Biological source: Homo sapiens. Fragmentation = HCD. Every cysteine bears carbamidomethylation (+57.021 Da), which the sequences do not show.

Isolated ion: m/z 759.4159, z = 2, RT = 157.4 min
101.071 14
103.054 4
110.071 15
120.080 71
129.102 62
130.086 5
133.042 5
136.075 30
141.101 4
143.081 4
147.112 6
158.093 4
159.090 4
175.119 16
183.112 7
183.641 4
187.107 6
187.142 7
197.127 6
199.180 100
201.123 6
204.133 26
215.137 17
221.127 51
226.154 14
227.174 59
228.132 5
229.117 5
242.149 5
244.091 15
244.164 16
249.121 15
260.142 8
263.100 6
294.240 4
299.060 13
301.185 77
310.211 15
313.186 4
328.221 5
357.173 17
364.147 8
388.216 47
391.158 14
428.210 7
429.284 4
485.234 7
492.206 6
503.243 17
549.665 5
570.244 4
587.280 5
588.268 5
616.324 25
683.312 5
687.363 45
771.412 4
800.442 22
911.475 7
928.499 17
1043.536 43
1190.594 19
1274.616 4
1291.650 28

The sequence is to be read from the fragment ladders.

A precursor at m/z 759.4159 with charge 2+ means a neutral mass of 1516.817 Da.

y ions read from the C-terminal end; the starting point is water plus a proton (19.018):
y2 204.133: +185.115 = a gap that may be G + K (this step gives no order)
y3 301.185: +97.052 = P
y4 388.216: +87.031 = S
y5 503.243: +115.027 = D
y6 616.324: +113.081 = L/I
y7 687.363: +71.039 = A
y8 800.442: +113.079 = L/I
y9 928.499: +128.057 = Q
y10 1043.536: +115.037 = D
y11 1190.594: +147.058 = F
y12 1291.650: +101.056 = T
Final y -> MH+: 226.17 = a mass that would fit L/I + L/I

From the N-terminus, the b series, with one proton (1.007) as its origin:
b2 227.174: +226.167 = a mass that would fit L/I + L/I
b3 328.221: +101.047 = T

Together the steps give [gap 226.167]TFDQLALDSP[gap 185.115], with each open stretch written as its mass. Any L could be I.

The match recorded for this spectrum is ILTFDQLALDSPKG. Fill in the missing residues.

- IL: calculated 226.168, observed 226.167
- KG: calculated 185.116, observed 185.115
Peptide mass: 1516.814 Da (calculated).

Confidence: high, 99%
Assignments: {"immonium Q": 101.071, "immonium F": 120.080, "y2-NH3": 187.107, "internal LT-CO": 187.142, "internal LT-H2O": 197.127, "a2": 199.180, "internal LD-CO": 201.123, "y2": 204.133, "internal LT": 215.137, "internal TF-CO": 221.127, "internal PK": 226.154, "b2": 227.174, "internal LD": 229.117, "internal QL": 242.149, "internal DQ": 244.091, "internal TF": 249.121, "internal FD": 263.100, "y3": 301.185, "b3-H2O": 310.211, "internal QLA": 313.186, "b3": 328.221, "internal DQL": 357.173, "internal TFD": 364.147, "y4": 388.216, "internal FDQ": 391.158, "internal DQLA": 428.210, "y5-H2O": 485.234, "internal TFDQ": 492.206, "y5": 503.243, "y11-NH3(2+)": 587.280, "y6": 616.324, "y7": 687.363, "y8": 800.442, "y9-NH3": 911.475, "y9": 928.499, "y10": 1043.536, "y11": 1190.594, "y12-NH3": 1274.616, "y12": 1291.650}